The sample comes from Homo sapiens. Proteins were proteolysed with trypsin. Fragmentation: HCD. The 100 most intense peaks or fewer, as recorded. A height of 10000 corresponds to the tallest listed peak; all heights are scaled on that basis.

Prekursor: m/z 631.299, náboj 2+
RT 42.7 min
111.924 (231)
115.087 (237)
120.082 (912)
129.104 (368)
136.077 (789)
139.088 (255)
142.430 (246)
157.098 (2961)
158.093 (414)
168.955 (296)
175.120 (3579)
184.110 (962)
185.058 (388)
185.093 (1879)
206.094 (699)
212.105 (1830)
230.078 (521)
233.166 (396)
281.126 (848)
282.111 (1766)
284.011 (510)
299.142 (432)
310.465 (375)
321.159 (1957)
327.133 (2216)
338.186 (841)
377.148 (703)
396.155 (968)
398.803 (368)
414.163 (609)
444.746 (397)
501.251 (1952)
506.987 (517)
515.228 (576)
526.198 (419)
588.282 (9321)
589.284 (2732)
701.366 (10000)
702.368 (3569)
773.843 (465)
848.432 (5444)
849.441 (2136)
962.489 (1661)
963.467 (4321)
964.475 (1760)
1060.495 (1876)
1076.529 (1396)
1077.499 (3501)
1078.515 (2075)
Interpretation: SPNN[Deamidated]FLSYYR
ID confidence: 90%
Competing matches: SPN[Deamidated]NFLSYYR 10%
Same sequence; the site is what is uncertain.
Mods: deamidation on N4
Formula: C58H80N14O18
Share of listed intensity explained: 86%
Observed mass: 1260.583 Da
Stretches of unproven order: S1-P2
Annotation under the best match: immonium F (120.082), immonium Y (136.077), a2 (157.098), y1-NH3 (158.093), y1 (175.120), internal-PN-CO (184.110), b2 (185.093), internal-PN (212.105), internal-NN[Deamidated] (230.078), b3-H2O (281.126), b3-NH3 (282.111), b3 (299.142), y2-NH3 (321.159), internal-PNN[Deamidated] (327.133), y2 (338.186), internal-NN[Deamidated]F (377.148), b4-H2O (396.155), b4 (414.163), y3 (501.251), y4 (588.282), y4 13C (589.284), y5 (701.366), y5 13C (702.368), y6 (848.432), y6 13C (849.441), y7 (963.467), y7 13C (964.475), y8-NH3 (1060.495), y8 (1077.499)